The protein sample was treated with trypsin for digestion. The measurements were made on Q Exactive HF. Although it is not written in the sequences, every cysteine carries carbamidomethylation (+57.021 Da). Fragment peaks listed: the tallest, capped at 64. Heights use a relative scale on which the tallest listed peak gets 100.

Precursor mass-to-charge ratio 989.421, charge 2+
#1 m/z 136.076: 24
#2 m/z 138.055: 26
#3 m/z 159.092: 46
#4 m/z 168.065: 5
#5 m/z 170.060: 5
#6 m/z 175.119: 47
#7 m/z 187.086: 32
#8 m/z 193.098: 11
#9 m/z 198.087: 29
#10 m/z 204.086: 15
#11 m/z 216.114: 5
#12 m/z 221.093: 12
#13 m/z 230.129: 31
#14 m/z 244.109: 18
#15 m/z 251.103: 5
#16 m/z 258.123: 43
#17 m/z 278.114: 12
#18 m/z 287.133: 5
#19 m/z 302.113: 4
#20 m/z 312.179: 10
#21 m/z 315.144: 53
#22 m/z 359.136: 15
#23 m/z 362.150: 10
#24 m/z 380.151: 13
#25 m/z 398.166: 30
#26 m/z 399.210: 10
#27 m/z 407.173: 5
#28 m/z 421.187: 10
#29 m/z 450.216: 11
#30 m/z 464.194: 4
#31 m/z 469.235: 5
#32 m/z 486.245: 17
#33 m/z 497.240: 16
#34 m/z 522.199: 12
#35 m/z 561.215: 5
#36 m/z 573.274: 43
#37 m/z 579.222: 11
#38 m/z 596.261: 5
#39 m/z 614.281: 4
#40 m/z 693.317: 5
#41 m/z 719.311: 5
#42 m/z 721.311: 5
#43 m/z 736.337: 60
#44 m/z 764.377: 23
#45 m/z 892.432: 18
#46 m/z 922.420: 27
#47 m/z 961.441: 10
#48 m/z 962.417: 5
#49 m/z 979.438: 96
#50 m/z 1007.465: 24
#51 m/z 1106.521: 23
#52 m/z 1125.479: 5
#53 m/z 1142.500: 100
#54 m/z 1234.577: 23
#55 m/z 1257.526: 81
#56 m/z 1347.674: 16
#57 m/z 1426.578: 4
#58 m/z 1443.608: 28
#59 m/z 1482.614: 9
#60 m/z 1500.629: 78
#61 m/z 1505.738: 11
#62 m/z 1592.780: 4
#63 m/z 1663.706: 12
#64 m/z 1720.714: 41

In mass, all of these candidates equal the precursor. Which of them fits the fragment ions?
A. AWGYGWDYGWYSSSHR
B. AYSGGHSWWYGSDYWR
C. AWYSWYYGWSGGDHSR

Best fit: A
How many b and y ions does each candidate match? 17 for A, 1 for B and 5 for C.

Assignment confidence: 0.99
Labelled peaks:
m/z 175.119: y1
m/z 312.179: y2
m/z 399.210: y3
m/z 486.245: y4
m/z 573.274: y5
m/z 736.337: y6
m/z 922.420: y7
m/z 979.438: y8
m/z 1142.500: y9
m/z 1257.526: y10
m/z 1443.608: y11
m/z 1500.629: y12
m/z 1663.706: y13
m/z 1720.714: y14
m/z 258.123: b2
m/z 315.144: b3
m/z 721.311: b6
m/z 719.311: y6-NH3
m/z 962.417: y8-NH3
m/z 1125.479: y9-NH3
m/z 1426.578: y11-NH3
m/z 1482.614: y12-H2O
m/z 230.129: a2
m/z 693.317: a6
m/z 193.098: GY-CO internal
m/z 216.114: WG-CO internal
m/z 221.093: GY internal
m/z 244.109: WG internal
m/z 251.103: YS internal
m/z 278.114: GYG internal
m/z 302.113: WD internal
m/z 359.136: GWD internal
m/z 407.173: WGY internal
m/z 464.194: WGYG internal
m/z 522.199: YGWD internal
m/z 136.076: Y immonium
m/z 159.092: W immonium
Looks chimeric with: LDTGSGTLQVDQPFVMDR (2+), giving y3 421.187, y6 764.377, y7 892.432, y8 1007.465, y11 1347.674, y13 1505.738, y14 1592.780